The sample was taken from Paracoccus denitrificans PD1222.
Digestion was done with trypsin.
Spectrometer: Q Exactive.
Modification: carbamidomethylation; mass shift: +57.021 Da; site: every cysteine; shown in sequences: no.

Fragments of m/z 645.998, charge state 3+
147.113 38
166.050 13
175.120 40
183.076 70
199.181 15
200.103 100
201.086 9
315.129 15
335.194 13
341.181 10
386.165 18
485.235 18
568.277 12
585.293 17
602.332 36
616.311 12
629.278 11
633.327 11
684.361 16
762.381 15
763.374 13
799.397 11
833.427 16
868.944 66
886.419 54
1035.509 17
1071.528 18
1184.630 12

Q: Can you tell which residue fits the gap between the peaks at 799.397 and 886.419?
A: A difference of 87.022 is observed; it matches serine (S), residue mass 87.032.

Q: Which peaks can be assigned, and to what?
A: [(147.113, "y1 +K"), (335.194, "y3 +ST"), (585.293, "y5 +SY"), (684.361, "y6 +V"), (799.397, "y7 +D"), (886.419, "y8 +S"), (1071.528, "y10 +GK"), (1184.630, "y11 +L"), (833.427, "y16++"), (868.944, "y17++ +A"), (200.103, "b2 +AQ"), (183.076, "b2-NH3")]

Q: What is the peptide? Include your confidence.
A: AQAGTHSVLGKSDVSYSTK
Assignment confidence: 99%
Alternatives: none